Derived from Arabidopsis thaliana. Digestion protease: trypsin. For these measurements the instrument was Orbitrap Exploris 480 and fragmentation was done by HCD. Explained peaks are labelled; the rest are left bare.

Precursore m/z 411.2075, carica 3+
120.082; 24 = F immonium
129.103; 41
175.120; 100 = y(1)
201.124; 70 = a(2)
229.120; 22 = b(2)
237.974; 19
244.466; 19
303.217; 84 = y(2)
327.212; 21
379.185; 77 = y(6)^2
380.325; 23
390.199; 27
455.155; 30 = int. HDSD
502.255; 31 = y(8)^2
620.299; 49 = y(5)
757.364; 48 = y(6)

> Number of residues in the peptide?
10 amino acid residues.

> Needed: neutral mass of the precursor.
1230.601 Da. Working: subtract the proton mass 1.00728 from the m/z, then multiply by 3.

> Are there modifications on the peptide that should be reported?
The answer is no.

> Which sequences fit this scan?
VEFVHDSDKR
Confidence in the match: 0.99

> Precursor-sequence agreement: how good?
Expected m/z 411.2070; deviation +1.1 ppm.

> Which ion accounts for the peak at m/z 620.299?
The peak at m/z 620.299 is assigned to y(5), which represents the last 5 residues (DSDKR), charge 1+.